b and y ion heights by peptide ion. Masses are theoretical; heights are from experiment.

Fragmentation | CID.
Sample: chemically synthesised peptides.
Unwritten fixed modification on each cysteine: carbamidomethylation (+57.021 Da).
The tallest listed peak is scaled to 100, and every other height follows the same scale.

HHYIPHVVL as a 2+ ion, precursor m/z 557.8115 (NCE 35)
231.170/2 [y2]
275.125/14 [b2]
276.140/2 [b4(2+)]
324.666/2 [b5(2+)]
330.239/10 [y3]
339.221/13 [y6(2+)]
393.196/60 [b6(2+)]
438.188/3 [b3]
442.730/100 [b7(2+)]
467.298/1 [y4]
489.282/25 [y8(2+)]
492.264/90 [b8(2+)]
551.273/8 [b4]
564.350/7 [y5]
648.325/2 [b5]
677.434/2 [y6]
785.384/9 [b6]
840.498/13 [y7]
884.453/4 [b7]
977.557/1 [y8]

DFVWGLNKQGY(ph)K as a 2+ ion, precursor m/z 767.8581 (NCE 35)
263.103/23 [b2]
362.171/14 [b3]
390.142/5 [y2]
447.164/18 [y3]
465.726/2 [y7(2+)]
494.237/8 [y8(2+)]
548.250/11 [b4]
573.291/1 [b10(2+)]
575.223/5 [y4]
587.276/93 [y9(2+)]
605.272/9 [b5]
636.810/51 [y10(2+)]
694.805/3 [b11(2+)]
703.317/15 [y5]
710.345/100 [y11(2+)]
718.356/36 [b6]
817.360/24 [y6]
832.399/3 [b7]
930.444/13 [y7]
960.494/1 [b8]
987.466/75 [y8]
1088.552/8 [b9]
1145.574/4 [b10]
1173.545/41 [y9]
1272.614/3 [y10]
1388.604/6 [b11]

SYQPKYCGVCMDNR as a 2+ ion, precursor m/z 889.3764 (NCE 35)
251.103/1 [b2]
289.162/18 [y2]
379.161/3 [b3]
404.189/4 [y3]
464.205/20 [b7(2+)]
476.214/2 [b4]
492.716/1 [b8(2+)]
506.194/3 [y8(2+)]
535.229/4 [y4]
542.250/3 [b9(2+)]
587.726/2 [y9(2+)]
604.309/2 [b5]
622.265/2 [b10(2+)]
651.773/3 [y10(2+)]
687.786/4 [b11(2+)]
695.260/14 [y5]
700.299/100 [y11(2+)]
745.299/2 [b12(2+)]
764.329/7 [y12(2+)]
767.372/10 [b6]
794.328/3 [y6]
802.321/3 [b13(2+)]
845.860/24 [y13(2+)]
851.350/16 [y7]
927.403/1 [b7]
1011.380/22 [y8]
1083.493/3 [b9]
1174.444/30 [y9]
1302.539/4 [y10]
1399.592/42 [y11]
1489.591/19 [b12]
1603.634/2 [b13]

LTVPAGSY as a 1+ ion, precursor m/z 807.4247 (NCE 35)
326.135/1 [y3]
482.297/1 [b5]
494.225/100 [y5]
539.319/3 [b6]
593.293/10 [y6]
626.351/8 [b7]

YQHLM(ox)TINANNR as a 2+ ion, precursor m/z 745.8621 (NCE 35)
289.162/4 [y2]
292.129/3 [b2]
351.188/2 [y6(2+)]
395.681/2 [b6(2+)]
403.205/6 [y3]
429.188/20 [b3]
452.223/3 [b7(2+)]
474.242/8 [y4]
509.245/1 [b8(2+)]
531.772/3 [y9(2+)]
542.272/13 [b4]
544.763/4 [b9(2+)]
588.285/24 [y5]
600.301/100 [y10(2+)]
601.785/3 [b10(2+)]
658.806/3 [b11(2+)]
664.330/3 [y11(2+)]
689.308/12 [b5]
701.369/32 [y6]
790.355/4 [b6]
802.417/18 [y7]
903.439/10 [b7]
949.452/26 [y8]
1017.482/5 [b8]
1062.536/21 [y9]
1088.519/4 [b9]
1199.595/13 [y10]
1316.605/3 [b11]

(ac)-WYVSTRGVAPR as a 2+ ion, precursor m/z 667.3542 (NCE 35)
272.172/22 [y2]
328.204/7 [y6(2+)]
343.209/25 [y3]
378.727/5 [y7(2+)]
392.160/66 [b2]
418.208/3 [b6(2+)]
422.243/17 [y8(2+)]
442.277/15 [y4]
446.719/10 [b7(2+)]
471.778/19 [y9(2+)]
491.229/24 [b3]
496.253/5 [b8(2+)]
499.299/98 [y5]
531.772/4 [b9(2+)]
553.309/38 [y10(2+)]
578.261/14 [b4]
580.298/3 [b10(2+)]
655.400/44 [y6]
679.309/6 [b5]
756.448/7 [y7]
835.410/34 [b6]
843.480/20 [y8]
892.431/18 [b7]
942.548/5 [y9]
991.500/37 [b8]
1062.537/100 [b9]
1105.611/2 [y10]
1159.589/29 [b10]